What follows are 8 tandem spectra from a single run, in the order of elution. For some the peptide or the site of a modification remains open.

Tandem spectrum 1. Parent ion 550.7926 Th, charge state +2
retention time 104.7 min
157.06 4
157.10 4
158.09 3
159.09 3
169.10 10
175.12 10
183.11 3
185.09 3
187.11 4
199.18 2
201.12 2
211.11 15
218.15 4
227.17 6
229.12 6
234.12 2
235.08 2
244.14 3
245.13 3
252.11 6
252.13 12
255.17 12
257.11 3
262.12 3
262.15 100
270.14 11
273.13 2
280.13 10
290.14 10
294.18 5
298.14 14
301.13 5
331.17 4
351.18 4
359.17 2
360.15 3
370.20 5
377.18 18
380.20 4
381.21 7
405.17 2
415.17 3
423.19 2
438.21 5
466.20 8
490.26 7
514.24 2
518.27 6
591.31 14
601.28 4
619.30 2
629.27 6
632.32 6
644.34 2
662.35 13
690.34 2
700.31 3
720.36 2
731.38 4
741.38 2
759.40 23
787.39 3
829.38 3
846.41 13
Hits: {"(fo)-LIDVNHYAK": "85%"}
Interpreted peaks:
157.06 4 n/a
157.10 4 n/a
158.09 3 n/a
159.09 3 n/a
169.10 10 n/a
175.12 10 n/a
183.11 3 n/a
185.09 3 n/a
187.11 4 n/a
199.18 2 n/a
201.12 2 y2-17
211.11 15 n/a
218.15 4 y2
227.17 6 a2
229.12 6 n/a
234.12 2 n/a
235.08 2 n/a
244.14 3 n/a
245.13 3 n/a
252.11 6 n/a
252.13 12 n/a
255.17 12 b2
257.11 3 n/a
262.12 3 n/a
262.15 100 n/a
270.14 11 n/a
273.13 2 n/a
280.13 10 n/a
290.14 10 n/a
294.18 5 n/a
298.14 14 n/a
301.13 5 n/a
331.17 4 n/a
351.18 4 n/a
359.17 2 n/a
360.15 3 n/a
370.20 5 b3
377.18 18 n/a
380.20 4 n/a
381.21 7 y3
405.17 2 n/a
415.17 3 n/a
423.19 2 n/a
438.21 5 n/a
466.20 8 n/a
490.26 7 n/a
514.24 2 n/a
518.27 6 y4
591.31 14 n/a
601.28 4 n/a
619.30 2 n/a
629.27 6 n/a
632.32 6 y5
644.34 2 n/a
662.35 13 n/a
690.34 2 n/a
700.31 3 n/a
720.36 2 b6
731.38 4 y6
741.38 2 n/a
759.40 23 n/a
787.39 3 n/a
829.38 3 y7-17
846.41 13 y7

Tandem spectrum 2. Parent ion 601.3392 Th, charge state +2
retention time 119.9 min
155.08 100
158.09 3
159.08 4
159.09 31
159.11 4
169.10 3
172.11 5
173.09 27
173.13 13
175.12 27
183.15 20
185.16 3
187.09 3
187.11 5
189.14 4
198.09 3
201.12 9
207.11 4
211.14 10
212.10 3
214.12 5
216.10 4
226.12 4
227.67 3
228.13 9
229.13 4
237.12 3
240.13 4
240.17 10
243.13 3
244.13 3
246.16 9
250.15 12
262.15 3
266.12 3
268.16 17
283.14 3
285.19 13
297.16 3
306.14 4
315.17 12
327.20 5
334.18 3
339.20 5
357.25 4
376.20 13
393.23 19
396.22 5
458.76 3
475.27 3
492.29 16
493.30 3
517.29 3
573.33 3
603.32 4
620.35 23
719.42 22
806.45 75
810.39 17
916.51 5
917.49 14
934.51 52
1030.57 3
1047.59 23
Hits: {"GPLQSVQVFGR(me)": "85%"}
Interpreted peaks:
155.08 100 b2
158.09 3 n/a
159.08 4 n/a
159.09 31 n/a
159.11 4 int. SV-28
169.10 3 int. SV-18
172.11 5 y1-17
173.09 27 n/a
173.13 13 n/a
175.12 27 n/a
183.15 20 int. PL-28
185.16 3 n/a
187.09 3 n/a
187.11 5 int. SV
189.14 4 y1
198.09 3 int. QS-18
201.12 9 n/a
207.11 4 n/a
211.14 10 int. PL
212.10 3 n/a
214.12 5 n/a
216.10 4 int. QS
226.12 4 n/a
227.67 3 n/a
228.13 9 int. VQ
229.13 4 y2-17
237.12 3 n/a
240.13 4 n/a
240.17 10 a3
243.13 3 n/a
244.13 3 n/a
246.16 9 y2
250.15 12 b3-18
262.15 3 n/a
266.12 3 n/a
268.16 17 b3
283.14 3 n/a
285.19 13 n/a
297.16 3 int. QSV-18
306.14 4 n/a
315.17 12 int. QSV
327.20 5 int. VQV
334.18 3 n/a
339.20 5 int. PLQ
357.25 4 n/a
376.20 13 y3-17
393.23 19 y3
396.22 5 b4
458.76 3 y8-18^2+
475.27 3 y4-17
492.29 16 y4
493.30 3 n/a
517.29 3 n/a
573.33 3 n/a
603.32 4 y5-17
620.35 23 y5
719.42 22 y6
806.45 75 y7
810.39 17 n/a
916.51 5 y8-18
917.49 14 y8-17
934.51 52 y8
1030.57 3 y9-17
1047.59 23 y9

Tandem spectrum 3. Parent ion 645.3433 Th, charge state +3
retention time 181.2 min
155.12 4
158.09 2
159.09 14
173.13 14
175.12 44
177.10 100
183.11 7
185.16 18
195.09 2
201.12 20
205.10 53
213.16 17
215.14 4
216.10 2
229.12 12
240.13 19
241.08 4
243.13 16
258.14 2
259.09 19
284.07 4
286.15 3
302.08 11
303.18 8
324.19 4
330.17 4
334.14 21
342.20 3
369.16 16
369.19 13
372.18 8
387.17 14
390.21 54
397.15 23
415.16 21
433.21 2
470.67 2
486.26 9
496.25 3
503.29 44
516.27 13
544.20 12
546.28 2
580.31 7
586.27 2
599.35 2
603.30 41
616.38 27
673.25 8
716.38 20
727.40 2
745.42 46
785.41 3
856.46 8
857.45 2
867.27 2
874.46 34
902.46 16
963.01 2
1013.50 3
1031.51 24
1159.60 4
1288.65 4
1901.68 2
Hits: {"GFEVLVEKEWLSFGHR as its M+1 isotope": "99%"}
Interpreted peaks:
155.12 4 n/a
158.09 2 y1-17
159.09 14 immonium W
173.13 14 int. LS-28
175.12 44 y1
177.10 100 a2
183.11 7 int. LS-18
185.16 18 int. VL-28
195.09 2 int. GH
201.12 20 int. LS
205.10 53 b2
213.16 17 int. VL
215.14 4 n/a
216.10 2 n/a
229.12 12 int. EV
240.13 19 int. EK-18
241.08 4 n/a
243.13 16 n/a
258.14 2 int. EK
259.09 19 n/a
284.07 4 n/a
286.15 3 n/a
302.08 11 n/a
303.18 8 n/a
324.19 4 int. EVL-18
330.17 4 n/a
334.14 21 b3
342.20 3 int. EVL
369.16 16 n/a
369.19 13 y3
372.18 8 n/a
387.17 14 n/a
390.21 54 n/a
397.15 23 n/a
415.16 21 n/a
433.21 2 b4
470.67 2 n/a
486.26 9 n/a
496.25 3 n/a
503.29 44 n/a
516.27 13 y4
544.20 12 n/a
546.28 2 n/a
580.31 7 y9^2+
586.27 2 y5-17
599.35 2 n/a
603.30 41 y5
616.38 27 n/a
673.25 8 n/a
716.38 20 y6
727.40 2 n/a
745.42 46 n/a
785.41 3 n/a
856.46 8 n/a
857.45 2 n/a
867.27 2 n/a
874.46 34 n/a
902.46 16 y7
963.01 2 n/a
1013.50 3 y8-18
1031.51 24 y8
1159.60 4 y9
1288.65 4 y10
1901.68 2 n/a

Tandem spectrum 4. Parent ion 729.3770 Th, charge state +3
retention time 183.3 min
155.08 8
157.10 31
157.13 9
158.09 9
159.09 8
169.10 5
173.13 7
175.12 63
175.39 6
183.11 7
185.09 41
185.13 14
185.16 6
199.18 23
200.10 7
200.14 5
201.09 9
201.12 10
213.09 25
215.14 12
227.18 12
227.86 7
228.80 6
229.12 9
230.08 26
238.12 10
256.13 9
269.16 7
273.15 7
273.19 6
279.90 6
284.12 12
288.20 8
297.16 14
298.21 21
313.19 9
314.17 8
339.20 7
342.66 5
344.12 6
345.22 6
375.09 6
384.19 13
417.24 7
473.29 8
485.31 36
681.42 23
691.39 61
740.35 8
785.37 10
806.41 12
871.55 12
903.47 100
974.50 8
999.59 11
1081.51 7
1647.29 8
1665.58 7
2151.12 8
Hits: {"IDLSNNQIAEIAPDAFQGLR as its M+1 isotope": "30%", "IDLSNN(deam)QIAEIAPDAFQGLR": "30%", "IDLSN(deam)NQIAEIAPDAFQGLR": "25%", "IDLSNNQ(deam)IAEIAPDAFQGLR": "5%"}
Interpreted peaks, taking the likeliest candidate:
155.08 8 n/a
157.10 31 n/a
157.13 9 n/a
158.09 9 y1-17
159.09 8 n/a
169.10 5 n/a
173.13 7 n/a
175.12 63 y1
175.39 6 n/a
183.11 7 n/a
185.09 41 n/a
185.13 14 n/a
185.16 6 n/a
199.18 23 n/a
200.10 7 n/a
200.14 5 n/a
201.09 9 n/a
201.12 10 a2
213.09 25 n/a
215.14 12 n/a
227.18 12 n/a
227.86 7 n/a
228.80 6 n/a
229.12 9 b2
230.08 26 n/a
238.12 10 n/a
256.13 9 n/a
269.16 7 n/a
273.15 7 n/a
273.19 6 n/a
279.90 6 n/a
284.12 12 int. APD
288.20 8 y2
297.16 14 n/a
298.21 21 n/a
313.19 9 int. QIA
314.17 8 int. IAE
339.20 7 n/a
342.66 5 n/a
344.12 6 n/a
345.22 6 y3
375.09 6 n/a
384.19 13 n/a
417.24 7 n/a
473.29 8 n/a
485.31 36 n/a
681.42 23 n/a
691.39 61 y6
740.35 8 n/a
785.37 10 b7
806.41 12 y7
871.55 12 n/a
903.47 100 y8
974.50 8 y9
999.59 11 n/a
1081.51 7 b10-17
1647.29 8 n/a
1665.58 7 n/a
2151.12 8 n/a

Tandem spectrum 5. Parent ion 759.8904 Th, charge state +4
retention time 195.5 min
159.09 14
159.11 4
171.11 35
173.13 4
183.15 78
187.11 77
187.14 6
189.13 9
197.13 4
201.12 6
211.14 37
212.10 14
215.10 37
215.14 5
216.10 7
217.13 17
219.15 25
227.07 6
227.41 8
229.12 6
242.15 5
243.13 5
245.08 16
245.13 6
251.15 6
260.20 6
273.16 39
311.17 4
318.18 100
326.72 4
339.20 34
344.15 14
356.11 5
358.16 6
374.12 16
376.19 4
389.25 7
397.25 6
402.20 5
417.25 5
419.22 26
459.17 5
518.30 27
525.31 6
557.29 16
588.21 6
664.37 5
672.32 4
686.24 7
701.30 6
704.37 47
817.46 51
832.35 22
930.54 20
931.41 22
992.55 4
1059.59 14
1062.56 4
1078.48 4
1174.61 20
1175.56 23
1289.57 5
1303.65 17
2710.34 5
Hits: {"GLFVPLQ(deam)SIQTLHLAQNPFVC(cam)DC(cam)HLK": "25%", "GLFVPLQSIQ(deam)TLHLAQNPFVC(cam)DC(cam)HLK": "25%", "GLFVPLQSIQTLHLAQ(deam)NPFVC(cam)DC(cam)HLK": "20%", "GLFVPLQSIQTLHLAQNPFVC(cam)DC(cam)HLK as its M+1 isotope": "15%"}
Interpreted peaks, taking the likeliest candidate:
159.09 14 n/a
159.11 4 n/a
171.11 35 b2
173.13 4 n/a
183.15 78 n/a
187.11 77 n/a
187.14 6 n/a
189.13 9 n/a
197.13 4 n/a
201.12 6 n/a
211.14 37 n/a
212.10 14 n/a
215.10 37 n/a
215.14 5 n/a
216.10 7 n/a
217.13 17 n/a
219.15 25 n/a
227.07 6 n/a
227.41 8 n/a
229.12 6 n/a
242.15 5 n/a
243.13 5 n/a
245.08 16 n/a
245.13 6 n/a
251.15 6 n/a
260.20 6 y2
273.16 39 n/a
311.17 4 n/a
318.18 100 b3
326.72 4 n/a
339.20 34 n/a
344.15 14 n/a
356.11 5 n/a
358.16 6 n/a
374.12 16 n/a
376.19 4 n/a
389.25 7 a4
397.25 6 y3
402.20 5 n/a
417.25 5 b4
419.22 26 n/a
459.17 5 n/a
518.30 27 n/a
525.31 6 n/a
557.29 16 y4
588.21 6 n/a
664.37 5 n/a
672.32 4 y5
686.24 7 n/a
701.30 6 n/a
704.37 47 n/a
817.46 51 n/a
832.35 22 y6
930.54 20 n/a
931.41 22 y7
992.55 4 n/a
1059.59 14 n/a
1062.56 4 n/a
1078.48 4 y8
1174.61 20 b21-17^2+
1175.56 23 n/a
1289.57 5 y10
1303.65 17 n/a
2710.34 5 n/a

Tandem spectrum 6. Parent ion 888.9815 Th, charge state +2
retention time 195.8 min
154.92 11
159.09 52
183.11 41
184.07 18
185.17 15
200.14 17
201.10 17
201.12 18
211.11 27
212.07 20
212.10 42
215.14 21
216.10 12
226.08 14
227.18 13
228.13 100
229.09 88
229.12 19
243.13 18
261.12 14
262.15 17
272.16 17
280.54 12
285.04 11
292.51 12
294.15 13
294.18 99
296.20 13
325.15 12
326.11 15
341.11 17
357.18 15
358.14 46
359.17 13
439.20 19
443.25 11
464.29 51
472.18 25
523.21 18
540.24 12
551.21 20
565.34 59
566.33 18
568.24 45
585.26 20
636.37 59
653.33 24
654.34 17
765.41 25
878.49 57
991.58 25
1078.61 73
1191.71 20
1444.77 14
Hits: {"LNNNEISILEATGLFK as its M+1 isotope": "99%"}
Interpreted peaks:
154.92 11 n/a
159.09 52 n/a
183.11 41 int. IS-18
184.07 18 n/a
185.17 15 n/a
200.14 17 a2
201.10 17 int. NN-28
201.12 18 int. IS
211.11 27 b2-17
212.07 20 n/a
212.10 42 n/a
215.14 21 int. EI-28
216.10 12 n/a
226.08 14 n/a
227.18 13 int. IL
228.13 100 b2
229.09 88 int. NN
229.12 19 n/a
243.13 18 int. EI
261.12 14 n/a
262.15 17 n/a
272.16 17 int. TGL
280.54 12 n/a
285.04 11 n/a
292.51 12 n/a
294.15 13 n/a
294.18 99 y2
296.20 13 n/a
325.15 12 b3-17
326.11 15 n/a
341.11 17 n/a
357.18 15 int. NEI
358.14 46 int. NNE
359.17 13 n/a
439.20 19 b4-17
443.25 11 int. EISI
464.29 51 y4
472.18 25 int. NNNE
523.21 18 n/a
540.24 12 n/a
551.21 20 n/a
565.34 59 y5
566.33 18 n/a
568.24 45 b5-17
585.26 20 b5
636.37 59 y6
653.33 24 n/a
654.34 17 n/a
765.41 25 y7
878.49 57 y8
991.58 25 y9
1078.61 73 y10
1191.71 20 y11
1444.77 14 n/a

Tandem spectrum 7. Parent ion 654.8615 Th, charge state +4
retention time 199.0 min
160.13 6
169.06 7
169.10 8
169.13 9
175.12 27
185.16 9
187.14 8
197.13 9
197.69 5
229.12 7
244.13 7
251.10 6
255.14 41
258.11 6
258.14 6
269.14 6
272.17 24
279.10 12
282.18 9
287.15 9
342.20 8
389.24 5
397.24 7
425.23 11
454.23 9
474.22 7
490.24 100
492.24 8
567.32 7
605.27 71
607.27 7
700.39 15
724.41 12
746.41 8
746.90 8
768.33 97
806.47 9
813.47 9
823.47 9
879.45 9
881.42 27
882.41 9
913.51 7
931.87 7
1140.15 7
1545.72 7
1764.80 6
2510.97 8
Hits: {"QWKPALVVLTEKDLLIYDSMPR as its M+1 isotope": "90%"}
Interpreted peaks:
160.13 6 n/a
169.06 7 n/a
169.10 8 int. PA
169.13 9 n/a
175.12 27 y1
185.16 9 n/a
187.14 8 n/a
197.13 9 n/a
197.69 5 n/a
229.12 7 int. DL
244.13 7 int. KD
251.10 6 int. YD-28
255.14 41 y2-17
258.11 6 n/a
258.14 6 n/a
269.14 6 n/a
272.17 24 y2
279.10 12 int. YD
282.18 9 int. PAL
287.15 9 a2
342.20 8 int. DLL
389.24 5 n/a
397.24 7 n/a
425.23 11 b3-18
454.23 9 n/a
474.22 7 int. TEKD
490.24 100 y4
492.24 8 n/a
567.32 7 n/a
605.27 71 y5
607.27 7 n/a
700.39 15 n/a
724.41 12 b6
746.41 8 b13-17^2+
746.90 8 n/a
768.33 97 y6
806.47 9 n/a
813.47 9 n/a
823.47 9 b7
879.45 9 n/a
881.42 27 y7
882.41 9 n/a
913.51 7 n/a
931.87 7 n/a
1140.15 7 n/a
1545.72 7 n/a
1764.80 6 n/a
2510.97 8 n/a

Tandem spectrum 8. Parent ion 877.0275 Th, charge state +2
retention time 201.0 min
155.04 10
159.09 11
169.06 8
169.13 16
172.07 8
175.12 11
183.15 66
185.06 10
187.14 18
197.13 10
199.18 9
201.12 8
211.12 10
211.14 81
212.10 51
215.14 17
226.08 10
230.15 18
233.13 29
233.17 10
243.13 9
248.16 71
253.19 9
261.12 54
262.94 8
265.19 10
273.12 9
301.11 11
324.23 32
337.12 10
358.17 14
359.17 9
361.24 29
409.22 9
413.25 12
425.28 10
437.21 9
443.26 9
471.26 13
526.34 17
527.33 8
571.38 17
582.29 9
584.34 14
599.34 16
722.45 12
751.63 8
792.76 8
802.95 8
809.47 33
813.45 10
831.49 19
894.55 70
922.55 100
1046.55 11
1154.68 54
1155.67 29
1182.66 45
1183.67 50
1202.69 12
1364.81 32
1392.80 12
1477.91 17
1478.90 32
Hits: unknown

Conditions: The sample under study is from Mus musculus. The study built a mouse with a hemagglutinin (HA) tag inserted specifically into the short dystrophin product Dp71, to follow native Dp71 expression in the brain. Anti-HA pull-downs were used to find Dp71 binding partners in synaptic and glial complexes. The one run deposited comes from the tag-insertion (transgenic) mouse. Anti-HA immunoprecipitation of Dp71 complexes from adult mouse brain tissue; LC-MS/MS on a Q Exactive. The sample was digested using trypsin. The fragmentation method was HCD, and the measurements were made on Q Exactive.